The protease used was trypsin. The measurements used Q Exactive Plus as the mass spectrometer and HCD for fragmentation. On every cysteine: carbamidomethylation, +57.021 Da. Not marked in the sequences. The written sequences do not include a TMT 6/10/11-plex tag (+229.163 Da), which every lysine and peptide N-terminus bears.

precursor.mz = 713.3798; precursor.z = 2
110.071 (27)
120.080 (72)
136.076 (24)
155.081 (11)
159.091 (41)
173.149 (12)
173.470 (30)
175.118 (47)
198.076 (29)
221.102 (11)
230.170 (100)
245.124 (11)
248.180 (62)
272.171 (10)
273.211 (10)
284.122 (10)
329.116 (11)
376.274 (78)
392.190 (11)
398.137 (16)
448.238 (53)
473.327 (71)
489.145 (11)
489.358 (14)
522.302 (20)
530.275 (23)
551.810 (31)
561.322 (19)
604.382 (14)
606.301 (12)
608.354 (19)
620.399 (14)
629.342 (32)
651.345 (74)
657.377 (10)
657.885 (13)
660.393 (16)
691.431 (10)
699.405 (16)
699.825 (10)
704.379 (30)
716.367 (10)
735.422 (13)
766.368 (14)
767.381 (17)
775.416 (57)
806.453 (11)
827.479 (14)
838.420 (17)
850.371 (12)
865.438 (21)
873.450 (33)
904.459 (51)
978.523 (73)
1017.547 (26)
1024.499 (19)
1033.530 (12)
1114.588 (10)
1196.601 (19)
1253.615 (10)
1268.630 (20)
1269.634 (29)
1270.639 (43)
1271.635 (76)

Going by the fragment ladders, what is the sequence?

The neutral mass is 1424.745 Da for the 2+ precursor at m/z 713.3798.

y series read C-terminus first; origin at water plus a proton (19.018):
y1 175.118: +156.100 = R
y? 522.302: +347.184 = a gap, not read here
y? 651.345: +129.043 = E
y? 766.368: +115.023 = D
y? 865.438: +99.070 = V
y? 978.523: +113.085 = L/I
What remains between the final y ion and the whole peptide (MH+)? 447.23 = a gap consistent with A + M(+15.99), or M + S, after taking off the terminal +229.16

We read the b series from the N-terminus, starting from a proton (1.007):
b? 448.238: +447.231 = a gap consistent with A + M(+15.99), or M + S, after taking off the terminal +229.16
b? 561.322: +113.084 = L/I
b? 660.393: +99.071 = V
b? 775.416: +115.023 = D
b? 904.459: +129.043 = E
b? 1017.547: +113.088 = L/I
Whole peptide (MH+, less water) minus the last b ion: 390.19 = a gap, not read here

From b 1017.547, y 175.118 and the neutral mass: 234.09 = a gap consistent with A + Y, or F + S, or H + P

What the steps support is [447.231]LVDEL[234.09]R; they leave the rest open. L is written for L/I.

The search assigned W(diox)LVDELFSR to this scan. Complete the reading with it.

447.231 Da is (tmt)-W(diox), whose residues add up to 447.232.
234.09 Da is FS, whose residues add up to 234.100.
Peptide mass: 1424.750 Da (calculated).

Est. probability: 0.90
Fragment ions: cleaved tag (230.170) | y5 (651.345) | y8 (978.523) | imm(F) (120.080) | b4 (775.416) | b1 (448.238) | b5 (904.459) | y1 (175.118) | imm(W) (159.091) | precursor-H2O(2+) (704.379) | b6 (1017.547) | y7 (865.438) | y4 (522.302) | b2 (561.322) | b3 (660.393) | y6 (766.368) | y3-NH3 (392.190) | y2-NH3 (245.124)